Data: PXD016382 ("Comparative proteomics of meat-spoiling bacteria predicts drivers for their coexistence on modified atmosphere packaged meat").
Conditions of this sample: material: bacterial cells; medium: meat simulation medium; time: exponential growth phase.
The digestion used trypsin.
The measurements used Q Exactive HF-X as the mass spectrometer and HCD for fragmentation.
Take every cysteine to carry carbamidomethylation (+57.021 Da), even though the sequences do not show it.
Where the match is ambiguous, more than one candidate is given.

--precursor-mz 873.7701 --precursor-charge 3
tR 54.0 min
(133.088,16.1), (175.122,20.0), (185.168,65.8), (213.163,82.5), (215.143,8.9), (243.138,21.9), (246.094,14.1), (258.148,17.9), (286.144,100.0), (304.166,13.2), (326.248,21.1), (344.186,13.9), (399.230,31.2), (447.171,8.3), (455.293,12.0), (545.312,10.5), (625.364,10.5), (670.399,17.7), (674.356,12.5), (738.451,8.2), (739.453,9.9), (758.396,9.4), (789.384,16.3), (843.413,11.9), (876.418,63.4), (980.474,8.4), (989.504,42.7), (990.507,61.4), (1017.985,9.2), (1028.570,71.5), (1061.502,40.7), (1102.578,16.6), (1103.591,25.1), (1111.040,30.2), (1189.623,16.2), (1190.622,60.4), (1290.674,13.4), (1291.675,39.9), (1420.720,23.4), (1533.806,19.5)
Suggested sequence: DGLIVSCQALENEPLHSSYIMSR (confidence 0.90)
Bond coverage: 8 of 22
From protein: Putative N-acetylmannosamine-6-phosphate 2-epimerase (nanE, A0A1D2KAI5)
Protein's organism: Brochothrix thermosphacta
Observed mass: 2618.288 Da
Peak assignments:
175.122,y1
843.413,y7
980.474,y8
1190.622,y10
1017.985,y17++
1061.502,y18++
1111.040,y19++
286.144,b3
399.230,b4
258.148,a3
447.171,internal SCQA
Apparently also in the isolation window: VILETSLLSDEQIER, 2+, precursor 872.98. Ions: b2 213.163, y2 304.166, b3 326.248, b4 455.293, y4 545.312, y5 674.356, y6 789.384, y7 876.418, y8 989.504, y10 1189.623, y11 1290.674